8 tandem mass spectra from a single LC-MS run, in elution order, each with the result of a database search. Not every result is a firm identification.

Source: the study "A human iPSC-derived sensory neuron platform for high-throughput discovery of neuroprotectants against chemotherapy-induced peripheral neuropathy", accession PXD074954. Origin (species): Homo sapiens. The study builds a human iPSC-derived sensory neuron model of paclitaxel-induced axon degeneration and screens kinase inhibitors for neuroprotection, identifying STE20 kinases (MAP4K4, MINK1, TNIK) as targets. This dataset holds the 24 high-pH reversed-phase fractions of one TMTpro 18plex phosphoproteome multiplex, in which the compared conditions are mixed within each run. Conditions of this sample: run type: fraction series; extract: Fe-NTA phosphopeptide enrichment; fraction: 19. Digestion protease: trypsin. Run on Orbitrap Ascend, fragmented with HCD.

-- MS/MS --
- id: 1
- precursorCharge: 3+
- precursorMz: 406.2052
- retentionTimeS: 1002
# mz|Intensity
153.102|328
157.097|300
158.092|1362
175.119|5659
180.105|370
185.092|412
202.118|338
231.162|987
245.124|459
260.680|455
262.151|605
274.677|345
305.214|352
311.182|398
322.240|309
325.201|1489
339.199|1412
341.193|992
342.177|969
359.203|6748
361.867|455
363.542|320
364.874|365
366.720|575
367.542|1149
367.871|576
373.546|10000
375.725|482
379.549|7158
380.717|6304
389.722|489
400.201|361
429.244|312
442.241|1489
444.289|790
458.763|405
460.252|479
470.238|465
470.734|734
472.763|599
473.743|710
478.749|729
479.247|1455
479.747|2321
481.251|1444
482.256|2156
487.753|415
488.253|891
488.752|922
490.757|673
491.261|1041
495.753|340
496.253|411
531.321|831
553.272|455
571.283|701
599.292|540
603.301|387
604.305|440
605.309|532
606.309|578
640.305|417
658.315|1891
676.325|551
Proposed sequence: (+304.21)-RSET(+79.97)PSR - high
Modifications: a TMTpro tag on the N-terminus and phosphorylation on T4
Intensity explained: 55%
Labelled peaks:
- internal PS-28, 157.10
- y1-17, 158.09
- y1, 175.12
- y3^2+, 180.11
- internal PS, 185.09
- b1^2+, 231.16
- y2-17, 245.12
- y2, 262.15
- b2^2+, 274.68
- intact tag, 305.21
- b3^2+, 339.20
- y3-18, 341.19
- y3-17, 342.18
- y3, 359.20
- precursor-98^3+, 373.55
- b4-98^2+, 380.72
- precursor-18^3+, 400.20
- b5-98^2+, 429.24
- y4-98, 442.24
- b6-98^2+, 472.76
- b2-17, 531.32
- y5-98, 571.28
- y6-98, 658.32

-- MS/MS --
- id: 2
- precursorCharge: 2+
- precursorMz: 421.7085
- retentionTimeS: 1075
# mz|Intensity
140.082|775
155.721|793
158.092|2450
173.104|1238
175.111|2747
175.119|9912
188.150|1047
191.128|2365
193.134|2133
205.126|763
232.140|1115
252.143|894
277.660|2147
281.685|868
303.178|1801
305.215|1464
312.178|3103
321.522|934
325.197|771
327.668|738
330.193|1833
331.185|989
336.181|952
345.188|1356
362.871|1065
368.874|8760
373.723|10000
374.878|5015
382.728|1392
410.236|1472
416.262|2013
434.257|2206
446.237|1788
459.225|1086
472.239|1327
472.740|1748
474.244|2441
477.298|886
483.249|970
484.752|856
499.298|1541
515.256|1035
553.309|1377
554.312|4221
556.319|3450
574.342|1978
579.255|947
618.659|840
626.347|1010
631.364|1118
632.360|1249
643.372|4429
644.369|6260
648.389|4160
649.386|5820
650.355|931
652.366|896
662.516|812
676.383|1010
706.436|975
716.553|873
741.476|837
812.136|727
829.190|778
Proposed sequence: no reliable match

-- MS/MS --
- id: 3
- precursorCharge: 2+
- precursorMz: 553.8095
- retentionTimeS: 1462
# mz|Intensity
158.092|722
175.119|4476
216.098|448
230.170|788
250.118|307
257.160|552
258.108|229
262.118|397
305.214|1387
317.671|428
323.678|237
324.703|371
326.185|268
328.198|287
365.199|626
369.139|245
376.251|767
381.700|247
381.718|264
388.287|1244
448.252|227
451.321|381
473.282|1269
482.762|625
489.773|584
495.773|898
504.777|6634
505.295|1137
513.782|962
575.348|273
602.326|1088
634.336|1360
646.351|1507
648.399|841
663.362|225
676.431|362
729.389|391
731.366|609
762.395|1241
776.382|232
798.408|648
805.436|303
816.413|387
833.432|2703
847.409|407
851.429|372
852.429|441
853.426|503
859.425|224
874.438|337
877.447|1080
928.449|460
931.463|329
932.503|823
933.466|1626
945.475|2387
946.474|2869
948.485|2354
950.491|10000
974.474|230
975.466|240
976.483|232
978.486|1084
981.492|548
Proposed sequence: (+304.21)-AEEQAVR - high
Modifications: a TMTpro tag on the N-terminus
Intensity explained: 28%
Labelled peaks:
- y1-17, 158.09
- y1, 175.12
- y2-17, 257.16
- intact tag, 305.21
- y3-17, 328.20
- b1, 376.25
- y4, 473.28
- b2, 505.30
- y5, 602.33
- b3, 634.34
- y6, 731.37
- b4, 762.40
- a5, 805.44
- b5, 833.43
- b6, 932.50

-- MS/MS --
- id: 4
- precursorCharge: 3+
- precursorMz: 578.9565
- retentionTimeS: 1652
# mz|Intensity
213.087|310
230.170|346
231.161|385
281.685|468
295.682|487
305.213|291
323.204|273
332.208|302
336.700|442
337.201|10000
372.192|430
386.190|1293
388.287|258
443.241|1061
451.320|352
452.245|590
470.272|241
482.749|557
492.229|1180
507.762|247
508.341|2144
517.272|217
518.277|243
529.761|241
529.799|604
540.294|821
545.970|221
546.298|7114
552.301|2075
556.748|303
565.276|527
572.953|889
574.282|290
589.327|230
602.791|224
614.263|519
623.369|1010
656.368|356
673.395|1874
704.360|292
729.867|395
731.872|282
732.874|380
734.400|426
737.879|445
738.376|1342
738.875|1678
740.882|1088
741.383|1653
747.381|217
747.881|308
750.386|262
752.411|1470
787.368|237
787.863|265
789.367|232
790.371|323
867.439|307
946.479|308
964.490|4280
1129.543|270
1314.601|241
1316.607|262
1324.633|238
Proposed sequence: (+304.21)-RY(+79.97)ART(+79.97)DGK(+304.21) - very low
Labelled peaks:
- b1^2+, 231.16
- intact tag, 305.21
- y1, 451.32
- b5-98^2+, 507.76
- y2, 508.34
- precursor-98^3+, 546.30
- b5^2+, 556.75
- b6-98^2+, 565.28
- precursor-18^3+, 572.95
- b6^2+, 614.26
- y3, 623.37
- a3, 747.38
- b6-98, 1129.54

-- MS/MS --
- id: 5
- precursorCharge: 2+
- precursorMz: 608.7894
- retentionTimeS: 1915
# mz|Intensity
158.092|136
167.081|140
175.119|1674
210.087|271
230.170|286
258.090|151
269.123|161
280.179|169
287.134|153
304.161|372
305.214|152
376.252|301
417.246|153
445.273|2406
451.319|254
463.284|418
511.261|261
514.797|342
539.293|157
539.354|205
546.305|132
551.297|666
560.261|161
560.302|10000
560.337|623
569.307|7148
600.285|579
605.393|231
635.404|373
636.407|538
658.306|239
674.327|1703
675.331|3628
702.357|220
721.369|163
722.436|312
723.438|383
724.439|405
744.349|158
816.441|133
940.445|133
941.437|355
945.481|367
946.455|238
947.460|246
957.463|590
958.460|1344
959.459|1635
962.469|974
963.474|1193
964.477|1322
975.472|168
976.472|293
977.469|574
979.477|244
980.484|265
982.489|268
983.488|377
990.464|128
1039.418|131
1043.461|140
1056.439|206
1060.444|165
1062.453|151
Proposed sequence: (+304.21)-AS(+79.97)PC(+57.02)LER - moderate
Labelled peaks:
- y1-17, 158.09
- y1, 175.12
- y2-17, 287.13
- y2, 304.16
- intact tag, 305.21
- b1, 376.25
- y3, 417.25
- b2-98, 445.27
- y5, 674.33
- b4-98, 702.36

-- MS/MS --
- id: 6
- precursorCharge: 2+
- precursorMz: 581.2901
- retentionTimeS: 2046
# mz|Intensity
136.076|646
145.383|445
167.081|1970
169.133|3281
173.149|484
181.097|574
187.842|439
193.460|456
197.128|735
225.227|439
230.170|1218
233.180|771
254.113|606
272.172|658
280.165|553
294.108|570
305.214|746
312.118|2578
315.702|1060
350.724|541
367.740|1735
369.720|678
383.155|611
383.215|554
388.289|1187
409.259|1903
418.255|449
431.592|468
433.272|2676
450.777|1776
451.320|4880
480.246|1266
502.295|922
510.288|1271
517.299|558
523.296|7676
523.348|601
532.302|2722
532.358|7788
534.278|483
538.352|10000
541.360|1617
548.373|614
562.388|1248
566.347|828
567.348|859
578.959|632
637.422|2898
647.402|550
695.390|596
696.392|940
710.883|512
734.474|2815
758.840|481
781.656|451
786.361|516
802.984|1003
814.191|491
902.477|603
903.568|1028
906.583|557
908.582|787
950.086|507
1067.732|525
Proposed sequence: no reliable match

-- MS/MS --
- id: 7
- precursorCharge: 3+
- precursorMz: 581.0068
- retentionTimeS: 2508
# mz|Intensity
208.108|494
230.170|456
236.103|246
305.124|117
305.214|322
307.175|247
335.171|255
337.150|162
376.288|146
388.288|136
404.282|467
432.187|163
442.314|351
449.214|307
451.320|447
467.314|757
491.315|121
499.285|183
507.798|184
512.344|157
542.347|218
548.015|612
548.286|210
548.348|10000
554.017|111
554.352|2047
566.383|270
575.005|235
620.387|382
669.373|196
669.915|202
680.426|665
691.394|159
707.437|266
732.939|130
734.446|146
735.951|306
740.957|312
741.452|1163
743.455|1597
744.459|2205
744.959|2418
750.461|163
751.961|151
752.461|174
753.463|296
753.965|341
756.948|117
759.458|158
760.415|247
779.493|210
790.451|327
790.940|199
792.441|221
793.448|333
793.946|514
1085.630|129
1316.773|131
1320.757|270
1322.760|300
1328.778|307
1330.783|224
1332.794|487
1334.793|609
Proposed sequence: (+304.21)-VSEAS(+79.97)K(+304.21)K(+304.21) - high
Modifications: a TMTpro tag on the N-terminus, phosphorylation on S5, a TMTpro tag on K6 and a TMTpro tag on K7
Intensity explained: 36%
Labelled peaks:
- intact tag, 305.21
- a1, 376.29
- b1, 404.28
- y2^2+, 442.31
- y1, 451.32
- b2, 491.32
- y4-98^2+, 512.34
- precursor-98^3+, 548.35
- precursor-18^3+, 575.01
- y6^2+, 669.37
- b4, 691.39
- b5-98, 760.42

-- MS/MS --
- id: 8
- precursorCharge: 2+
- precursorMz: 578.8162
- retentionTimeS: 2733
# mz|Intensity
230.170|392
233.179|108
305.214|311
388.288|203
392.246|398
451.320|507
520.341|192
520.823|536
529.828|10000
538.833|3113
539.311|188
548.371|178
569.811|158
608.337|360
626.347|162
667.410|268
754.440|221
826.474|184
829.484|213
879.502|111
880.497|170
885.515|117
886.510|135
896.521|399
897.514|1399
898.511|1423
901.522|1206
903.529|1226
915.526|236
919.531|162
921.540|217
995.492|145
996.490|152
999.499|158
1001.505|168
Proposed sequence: no confident match